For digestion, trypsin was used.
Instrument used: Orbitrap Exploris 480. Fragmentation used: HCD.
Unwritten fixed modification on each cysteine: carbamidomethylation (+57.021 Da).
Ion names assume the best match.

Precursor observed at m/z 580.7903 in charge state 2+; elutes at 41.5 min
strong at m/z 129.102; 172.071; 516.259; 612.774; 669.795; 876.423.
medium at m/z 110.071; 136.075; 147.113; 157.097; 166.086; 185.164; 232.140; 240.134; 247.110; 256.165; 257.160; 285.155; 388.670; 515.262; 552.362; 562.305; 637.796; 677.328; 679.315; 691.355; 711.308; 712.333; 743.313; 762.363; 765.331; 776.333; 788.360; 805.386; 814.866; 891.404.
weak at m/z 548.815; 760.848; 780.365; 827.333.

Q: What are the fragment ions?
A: 147.113: y1 +K | 562.305: y5 | 677.328: y6 +D | 805.386: y7 +Q | 876.423: y8 +A | 172.071: b2 +GN | 285.155: b3 +I | 129.102: y1-H2O | 788.360: y7-NH3 | 257.160: a3

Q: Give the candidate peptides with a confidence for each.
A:
* GNIAQDGCVVK | almost certain

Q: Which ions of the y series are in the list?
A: y1, y5, y6, y7 and y8.